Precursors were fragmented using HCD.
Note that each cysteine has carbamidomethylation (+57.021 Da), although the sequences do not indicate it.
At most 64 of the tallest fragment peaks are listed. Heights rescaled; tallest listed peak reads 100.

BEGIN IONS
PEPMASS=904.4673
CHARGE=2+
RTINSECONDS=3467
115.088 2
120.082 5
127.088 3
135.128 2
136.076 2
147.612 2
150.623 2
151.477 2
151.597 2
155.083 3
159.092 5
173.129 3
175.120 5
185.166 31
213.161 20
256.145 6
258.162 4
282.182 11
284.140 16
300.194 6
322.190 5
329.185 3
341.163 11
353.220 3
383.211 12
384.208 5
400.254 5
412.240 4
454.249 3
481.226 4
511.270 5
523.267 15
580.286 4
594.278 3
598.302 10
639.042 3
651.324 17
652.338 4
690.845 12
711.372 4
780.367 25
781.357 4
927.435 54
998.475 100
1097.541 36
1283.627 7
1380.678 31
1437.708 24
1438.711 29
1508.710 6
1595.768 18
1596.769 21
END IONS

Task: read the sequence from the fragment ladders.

The precursor sits at m/z 904.4673 with charge 2+, so the neutral mass is 1806.920 Da.

Beginning at water plus a proton (19.018), read the y ions from the C-terminus:
y1 175.120: +156.102 = R
y2 322.190: +147.070 = F
y4 523.267: +201.077 = tentatively N + S, order unknown
y5 651.324: +128.057 = Q
y6 780.367: +129.043 = E
y7 927.435: +147.068 = F
y8 998.475: +71.040 = A
y9 1097.541: +99.066 = V
y10 1283.627: +186.086 = W
y11 1380.678: +97.051 = P
y12 1437.708: +57.030 = G
y14 1595.768: +158.060 = tentatively A + S, or G + T, order unknown
The last y ion falls 212.16 short of MH+, which corresponds to tentatively L/I + V, order unknown

In the b series, reading runs from the N-terminus and begins at a proton (1.007):
b2 213.161: +212.154 = tentatively L/I + V, order unknown
b3 300.194: +87.033 = S

b 300.194 plus y 1437.708 differs from the neutral mass plus two protons by 71.03 = A

Result: <gap 212.154>SAGPWVAFEQ<gap 201.077>FR, incomplete where a mass is shown.

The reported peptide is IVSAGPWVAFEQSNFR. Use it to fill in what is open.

Gap 212.154 -> IV (212.152)
Gap 201.077 -> SN (201.075)
Total: 1806.905 Da calculated, 1806.920 Da from the precursor.

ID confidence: secure
Ions assigned: 120.082: Imm-F, 127.088: internal-GP-CO, 155.083: internal-GP, 159.092: Imm-W, 175.120: y1, 185.166: a2, 213.161: b2, 256.145: internal-PW-CO, 282.182: b3-H2O, 284.140: internal-PW, 300.194: b3, 322.190: y2, 341.163: internal-GPW, 353.220: b4-H2O, 383.211: internal-PWV, 454.249: internal-PWVA, 523.267: y4, 651.324: y5, 690.845: y11 2+, 780.367: y6, 927.435: y7, 998.475: y8, 1097.541: y9, 1283.627: y10, 1380.678: y11, 1437.708: y12, 1438.711: y12 isotope, 1595.768: y14, 1596.769: y14 isotope